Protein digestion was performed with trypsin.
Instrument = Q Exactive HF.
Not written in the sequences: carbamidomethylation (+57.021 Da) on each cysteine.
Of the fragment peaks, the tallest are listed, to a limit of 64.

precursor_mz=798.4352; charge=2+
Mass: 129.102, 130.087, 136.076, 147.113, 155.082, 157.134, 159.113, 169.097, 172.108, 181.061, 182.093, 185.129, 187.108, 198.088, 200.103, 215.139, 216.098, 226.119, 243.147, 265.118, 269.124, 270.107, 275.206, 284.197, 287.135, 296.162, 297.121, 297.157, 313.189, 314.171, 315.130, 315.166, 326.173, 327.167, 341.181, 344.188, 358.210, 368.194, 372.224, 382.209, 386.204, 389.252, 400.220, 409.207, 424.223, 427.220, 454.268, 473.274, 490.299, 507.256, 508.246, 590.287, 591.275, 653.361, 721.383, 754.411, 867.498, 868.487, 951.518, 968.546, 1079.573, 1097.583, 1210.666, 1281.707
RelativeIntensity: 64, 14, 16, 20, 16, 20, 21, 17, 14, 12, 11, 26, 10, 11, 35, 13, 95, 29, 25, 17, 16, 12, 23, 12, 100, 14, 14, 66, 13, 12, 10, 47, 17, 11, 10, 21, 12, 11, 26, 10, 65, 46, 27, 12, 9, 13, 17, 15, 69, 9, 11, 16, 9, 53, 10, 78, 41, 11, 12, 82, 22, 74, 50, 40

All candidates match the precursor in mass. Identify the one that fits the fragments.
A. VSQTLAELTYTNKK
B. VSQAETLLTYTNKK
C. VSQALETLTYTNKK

C
For the b and y ions, the match counts are 10 for A, 12 for B and 14 for C.

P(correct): 99%
Identified fragments: 129.102 [y_1-H2O], 130.087 [y_1-NH3], 136.076 [immonium Y], 147.113 [y_1], 157.134 [internal-AL-CO], 159.113 [a_2], 169.097 [b_2-H2O], 172.108 [internal-QA-CO], 185.129 [internal-AL], 187.108 [b_2], 198.088 [internal-SQ-H2O], 200.103 [internal-QA], 215.139 [internal-TL], 216.098 [internal-SQ], 243.147 [internal-NK], 265.118 [internal-TY], 269.124 [internal-SQA-H2O], 275.206 [y_2], 287.135 [internal-SQA], 296.162 [internal-ALE-H2O], 297.157 [b_3-H2O], 313.189 [internal-QAL], 314.171 [internal-ALE], 315.166 [b_3], 358.210 [a_4], 368.194 [b_4-H2O], 372.224 [y_3-NH3], 386.204 [b_4], 389.252 [y_3], 400.220 [internal-SQAL], 473.274 [y_4-NH3], 490.299 [y_4], 507.256 [internal-YTNK], 653.361 [y_5], 754.411 [y_6], 867.498 [y_7], 951.518 [y_8-NH3], 968.546 [y_8], 1079.573 [y_9-H2O], 1097.583 [y_9], 1210.666 [y_10], 1281.707 [y_11]